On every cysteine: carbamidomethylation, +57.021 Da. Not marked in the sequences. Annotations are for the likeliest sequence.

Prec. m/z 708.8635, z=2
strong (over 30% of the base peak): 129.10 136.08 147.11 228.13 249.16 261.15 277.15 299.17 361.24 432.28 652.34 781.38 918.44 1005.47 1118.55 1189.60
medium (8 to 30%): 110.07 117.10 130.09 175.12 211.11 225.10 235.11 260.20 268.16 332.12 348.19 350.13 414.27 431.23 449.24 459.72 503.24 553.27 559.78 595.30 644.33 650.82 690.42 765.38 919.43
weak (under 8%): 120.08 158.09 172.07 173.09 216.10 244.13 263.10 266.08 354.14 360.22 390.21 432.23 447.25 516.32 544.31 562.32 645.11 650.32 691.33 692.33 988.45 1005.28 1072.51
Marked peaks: 175.12 -> y1 +R | 390.21 -> y3 +SQ | 553.27 -> y4 +Y | 652.34 -> y5 +V | 781.38 -> y6 +E | 918.44 -> y7 +H | 459.72 -> y7^2+ | 1005.47 -> y8 +S | 503.24 -> y8^2+ | 1118.55 -> y9 +I | 559.78 -> y9^2+ | 1189.60 -> y10 +A | 595.30 -> y10^2+ | 228.13 -> b2 +VQ | 299.17 -> b3 +A | 765.38 -> b7 | 158.09 -> y1-NH3 | 988.45 -> y8-NH3 | 650.32 -> y11-H2O^2+ | 650.82 -> y11-NH3^2+ | 211.11 -> b2-NH3 | 216.10 -> internal-SQ | 225.10 -> internal-SH | 354.14 -> internal-SHE | 110.07 -> immonium H | 136.08 -> immonium Y
Suggested sequence: VQAISHEVYSQR
Assignment confidence: 0.99
Alternative assignments: none
Chemical formula: C61H97N19O20
Backbone bonds with an ion: 9 of 11
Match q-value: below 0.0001

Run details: Taxon: Mytilus edulis. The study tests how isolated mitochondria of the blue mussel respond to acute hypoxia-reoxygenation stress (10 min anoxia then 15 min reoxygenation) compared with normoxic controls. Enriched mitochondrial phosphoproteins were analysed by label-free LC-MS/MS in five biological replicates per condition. Experimental condition: material: digestive gland mitochondria; extract: phosphoprotein enrichment; treatment: normoxic control. Digestion enzyme: trypsin. Acquisition instrument: Q Exactive.